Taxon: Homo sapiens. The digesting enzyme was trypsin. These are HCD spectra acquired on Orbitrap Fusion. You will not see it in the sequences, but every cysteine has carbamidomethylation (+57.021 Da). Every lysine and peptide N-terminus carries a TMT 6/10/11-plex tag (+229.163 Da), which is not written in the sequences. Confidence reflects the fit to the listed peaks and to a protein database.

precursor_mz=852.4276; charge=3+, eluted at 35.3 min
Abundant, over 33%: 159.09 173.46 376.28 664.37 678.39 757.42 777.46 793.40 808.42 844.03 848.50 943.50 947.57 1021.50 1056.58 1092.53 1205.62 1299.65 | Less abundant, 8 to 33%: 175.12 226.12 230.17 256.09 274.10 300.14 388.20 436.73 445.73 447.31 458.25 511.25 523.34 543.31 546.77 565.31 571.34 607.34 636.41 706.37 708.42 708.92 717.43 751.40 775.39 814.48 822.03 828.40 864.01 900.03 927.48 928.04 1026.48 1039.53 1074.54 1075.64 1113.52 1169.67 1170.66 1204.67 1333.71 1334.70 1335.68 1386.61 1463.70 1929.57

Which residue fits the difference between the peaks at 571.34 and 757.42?
They sit 186.08 apart, and that matches tryptophan (W) (residue mass 186.08).

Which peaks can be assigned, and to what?
376.28 -> y1 +K, 447.31 -> y2 +A, 607.34 -> y3 +C, 664.37 -> y4 +G, 751.40 -> y5 +S, 808.42 -> y6 +G, 1026.48 -> y7 +W(+31.99), 1113.52 -> y8 +S, 1386.61 -> y11 +GDT, 458.25 -> b2 +NN, 571.34 -> b3 +I, 757.42 -> b4 +W, 943.50 -> b5 +W, 1056.58 -> b6 +L, 1169.67 -> b7 +I, 256.09 -> internal GDT-H2O, 274.10 -> internal GDT, 159.09 -> immonium W, 230.17 -> intact tag

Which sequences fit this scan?
NNIWWLIGDTSW(+31.99)GSGCAK
Est. probability: 0.90

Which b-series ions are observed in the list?
b2, b3, b4, b5, b6 and b7.

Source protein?
Transmembrane protease serine 2 (TMPRSS2, O15393), residues 450 to 467.